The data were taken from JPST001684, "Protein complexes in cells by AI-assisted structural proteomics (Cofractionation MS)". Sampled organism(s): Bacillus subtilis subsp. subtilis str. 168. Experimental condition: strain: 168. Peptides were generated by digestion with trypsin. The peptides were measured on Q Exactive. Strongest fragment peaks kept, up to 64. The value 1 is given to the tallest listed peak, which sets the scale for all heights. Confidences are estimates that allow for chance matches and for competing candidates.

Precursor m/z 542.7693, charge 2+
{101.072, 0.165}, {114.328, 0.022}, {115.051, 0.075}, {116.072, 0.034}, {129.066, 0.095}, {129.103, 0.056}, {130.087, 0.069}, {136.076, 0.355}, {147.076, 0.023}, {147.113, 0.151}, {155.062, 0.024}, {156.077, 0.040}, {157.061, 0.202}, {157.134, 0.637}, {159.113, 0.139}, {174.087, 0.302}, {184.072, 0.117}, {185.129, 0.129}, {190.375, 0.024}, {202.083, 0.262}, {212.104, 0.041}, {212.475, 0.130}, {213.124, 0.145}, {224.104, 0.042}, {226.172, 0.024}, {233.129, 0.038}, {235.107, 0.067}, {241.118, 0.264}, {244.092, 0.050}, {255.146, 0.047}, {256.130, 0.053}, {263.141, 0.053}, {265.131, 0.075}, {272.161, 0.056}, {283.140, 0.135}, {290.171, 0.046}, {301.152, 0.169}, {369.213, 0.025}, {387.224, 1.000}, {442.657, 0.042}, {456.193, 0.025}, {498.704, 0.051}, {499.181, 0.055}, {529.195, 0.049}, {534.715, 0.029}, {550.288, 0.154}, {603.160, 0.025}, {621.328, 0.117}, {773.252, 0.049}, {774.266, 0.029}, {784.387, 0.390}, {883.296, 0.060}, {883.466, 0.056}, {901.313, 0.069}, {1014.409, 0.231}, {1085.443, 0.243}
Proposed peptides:
  NSVYAYPE[+14.0157]K - probable, 90%
Mods: methylation on E8 | Calculated mass: 1083.5237 Da | Error: +0.3 ppm | Matched intensity: 57% | Cleavages seen: 7 of 8 | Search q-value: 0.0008 | Order not fixed by the main ion series: N1-S2
Explained peaks: 129.10: y1-H2O; 130.09: y1-NH3; 136.08: imm Y; 147.11: y1; 174.09: a2; 184.07: b2-H2O; 202.08: b2; 213.12: int. PE[+14.0157]-CO; 235.11: int. YA; 241.12: int. PE[+14.0157]; 263.14: int. VY; 272.16: y2-H2O; 283.14: b3-H2O; 290.17: y2; 301.15: b3; 369.21: y3-H2O; 387.22: y3; 550.29: y4; 621.33: y5; 784.39: y6; 883.47: y7